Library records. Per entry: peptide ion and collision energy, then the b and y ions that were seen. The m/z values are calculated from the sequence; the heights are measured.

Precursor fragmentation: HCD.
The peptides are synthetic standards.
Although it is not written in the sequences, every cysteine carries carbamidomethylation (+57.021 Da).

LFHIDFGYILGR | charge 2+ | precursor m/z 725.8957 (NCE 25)
{232.140, 4} y2
{345.224, 3} y3
{398.219, 32} b3
{458.309, 2} y4
{511.303, 11} b4
{595.819, 100} y10^2+
{621.372, 2} y5
{626.330, 6} b5
{669.354, 16} y11^2+
{678.393, 8} y6
{773.398, 4} b6
{825.462, 11} y7
{940.489, 34} y8
{993.483, 3} b8
{1053.573, 29} y9
{1106.567, 2} b9
{1190.632, 6} y10
{1219.651, 3} b10

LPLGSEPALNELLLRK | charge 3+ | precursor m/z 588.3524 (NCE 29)
{211.144, 31} b2
{303.214, 3} y2
{321.737, 3} y5^2+
{324.228, 5} b3
{381.250, 3} b4
{386.258, 2} y6^2+
{416.298, 10} y3
{443.279, 7} y7^2+
{499.821, 5} y8^2+
{529.382, 19} y4
{583.866, 37} y10^2+
{597.324, 10} b6
{642.466, 15} y5
{648.388, 5} y11^2+
{691.904, 12} y12^2+
{720.414, 100} y13^2+
{765.414, 22} b8
{771.509, 10} y6
{776.956, 83} y14^2+
{825.483, 29} y15^2+
{878.498, 7} b9
{885.552, 17} y7
{992.541, 3} b10
{998.636, 3} y8
{1121.584, 3} b11
{1166.726, 10} y10

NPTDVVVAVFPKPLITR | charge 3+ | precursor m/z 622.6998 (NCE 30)
{175.119, 4} y1
{212.103, 26} b2
{276.167, 1} y2
{300.197, 3} y5^2+
{313.151, 5} b3
{364.245, 2} y6^2+
{389.251, 2} y3
{412.771, 18} y7^2+
{428.178, 9} b4
{486.305, 25} y8^2+
{527.246, 6} b5
{535.840, 10} y9^2+
{571.358, 52} y10^2+
{599.388, 32} y5
{620.892, 89} y11^2+
{626.314, 3} b6
{670.427, 100} y12^2+
{719.961, 35} y13^2+
{725.383, 3} b7
{727.482, 3} y6
{777.474, 58} y14^2+
{796.420, 6} b8
{824.535, 53} y7
{827.998, 48} y15^2+
{876.525, 6} y16^2+
{895.488, 4} b9
{971.604, 20} y8
{1070.672, 7} y9
{1141.709, 9} y10
{1240.778, 4} y11

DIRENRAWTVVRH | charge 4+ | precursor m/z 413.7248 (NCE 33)
{156.077, 35} y1
{206.127, 8} y3^2+
{229.118, 2} b2
{255.661, 6} y4^2+
{306.185, 1} y5^2+
{312.178, 26} y2
{347.846, 2} b8^3+
{380.212, 3} y9^3+
{385.219, 13} b3
{392.707, 20} b6^2+
{399.224, 4} y6^2+
{411.246, 100} y3
{428.225, 16} b7^2+
{475.260, 3} y11^3+
{499.608, 8} b12^3+
{510.315, 28} y4
{512.955, 2} y12^3+
{521.265, 28} b8^2+
{571.789, 42} b9^2+
{611.362, 7} y5
{621.323, 7} b10^2+
{670.857, 2} b11^2+

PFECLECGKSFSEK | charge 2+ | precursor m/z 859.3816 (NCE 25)
{147.113, 30} y1
{245.128, 62} b2
{276.155, 13} y2
{363.187, 33} y3
{374.171, 56} b3
{510.256, 13} y4
{534.202, 19} b4
{597.288, 52} y5
{647.286, 38} b5
{672.800, 17} y11^2+
{737.321, 100} y12^2+
{776.328, 41} b6
{782.404, 33} y7
{786.329, 11} b13^2+
{810.855, 87} y13^2+
{936.359, 13} b7
{942.435, 65} y8
{1071.478, 81} y9
{1121.475, 16} b9
{1344.592, 62} y11
{1355.576, 14} b11
{1473.635, 56} y12